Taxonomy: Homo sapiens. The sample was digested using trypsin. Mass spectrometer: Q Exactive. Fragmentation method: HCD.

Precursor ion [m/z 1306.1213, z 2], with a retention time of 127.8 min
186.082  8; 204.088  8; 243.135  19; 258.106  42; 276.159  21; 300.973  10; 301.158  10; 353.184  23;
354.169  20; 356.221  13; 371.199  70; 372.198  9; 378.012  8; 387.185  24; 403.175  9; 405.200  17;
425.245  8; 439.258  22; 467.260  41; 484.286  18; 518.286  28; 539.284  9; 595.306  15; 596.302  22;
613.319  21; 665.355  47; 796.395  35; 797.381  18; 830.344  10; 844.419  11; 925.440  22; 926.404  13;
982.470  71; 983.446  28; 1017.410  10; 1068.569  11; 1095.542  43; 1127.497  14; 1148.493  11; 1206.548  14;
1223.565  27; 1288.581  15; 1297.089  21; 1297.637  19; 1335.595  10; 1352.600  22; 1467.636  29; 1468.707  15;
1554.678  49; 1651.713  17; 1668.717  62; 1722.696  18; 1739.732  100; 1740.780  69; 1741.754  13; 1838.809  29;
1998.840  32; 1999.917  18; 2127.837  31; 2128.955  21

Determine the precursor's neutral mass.
2610.228 Da, from (m/z − 1.00728) × 2.

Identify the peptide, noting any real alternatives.
QELIEC(+57.02)VANSDEQLGEMFLEEK, secure, 99%

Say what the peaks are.
internal EL 243.135, b2 258.106, y2 276.159, b3-H2O 353.184, b3-NH3 354.169, internal ELI 356.221, b3 371.199, y3-H2O 387.185, y3 405.200, b4-NH3 467.260, b4 484.286, y4 518.286, b5-H2O 595.306, b5-NH3 596.302, b5 613.319, y5 665.355, y6 796.395, y7 925.440, y8 982.470, y9 1095.542, b10-NH3 1127.497, y10-NH3 1206.548, prec-H2O^2 1297.089, y11-NH3 1335.595, y13 1554.678, y14-NH3 1651.713, y14 1668.717, y17 1998.840

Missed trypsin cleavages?
No missed cleavages.

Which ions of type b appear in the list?
b2, b3, b4 and b5.

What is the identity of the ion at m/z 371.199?
You are looking at b3 at m/z 371.199, which corresponds to the first 3 residues (QEL), charge 1+.